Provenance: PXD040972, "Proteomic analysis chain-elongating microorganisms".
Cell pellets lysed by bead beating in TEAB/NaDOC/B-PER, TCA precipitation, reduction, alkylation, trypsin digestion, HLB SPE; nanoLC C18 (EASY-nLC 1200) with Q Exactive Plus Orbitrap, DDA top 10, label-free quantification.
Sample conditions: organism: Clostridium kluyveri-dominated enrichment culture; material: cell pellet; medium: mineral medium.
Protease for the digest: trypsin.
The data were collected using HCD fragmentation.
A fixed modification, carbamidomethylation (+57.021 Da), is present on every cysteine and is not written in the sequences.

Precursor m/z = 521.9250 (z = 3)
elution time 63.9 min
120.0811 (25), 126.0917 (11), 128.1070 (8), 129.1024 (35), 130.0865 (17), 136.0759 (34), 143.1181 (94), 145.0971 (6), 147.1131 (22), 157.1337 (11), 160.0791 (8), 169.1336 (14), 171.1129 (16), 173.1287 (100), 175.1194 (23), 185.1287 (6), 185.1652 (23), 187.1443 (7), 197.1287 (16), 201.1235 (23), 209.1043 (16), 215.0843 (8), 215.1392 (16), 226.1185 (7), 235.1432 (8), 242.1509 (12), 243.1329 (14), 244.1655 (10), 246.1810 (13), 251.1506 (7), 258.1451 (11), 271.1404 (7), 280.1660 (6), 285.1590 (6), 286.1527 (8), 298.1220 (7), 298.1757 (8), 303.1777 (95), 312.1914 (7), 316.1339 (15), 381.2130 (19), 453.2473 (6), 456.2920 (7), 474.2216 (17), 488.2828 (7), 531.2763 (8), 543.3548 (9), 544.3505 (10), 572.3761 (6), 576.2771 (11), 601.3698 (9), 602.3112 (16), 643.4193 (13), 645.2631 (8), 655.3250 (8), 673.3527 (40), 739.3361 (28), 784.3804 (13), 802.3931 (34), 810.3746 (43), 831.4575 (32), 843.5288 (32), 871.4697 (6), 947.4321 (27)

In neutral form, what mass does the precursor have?
Applying (m/z − 1.00728) × 3 yields 1562.753 Da.

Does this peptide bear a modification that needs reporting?
None to report.

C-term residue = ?
Arginine (R)

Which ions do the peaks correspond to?
175.1194 y1, 303.1777 y2, 576.2771 y5, 739.3361 y6, 810.3746 y7, 947.4321 y8, 474.2216 y8^2, 171.1129 b2, 286.1527 y2-NH3, 143.1181 a2, 453.2473 int. TTIH, 136.0759 immonium Y

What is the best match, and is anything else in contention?
GLMTTIHAYTGDQR, firm

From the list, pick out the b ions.
b2.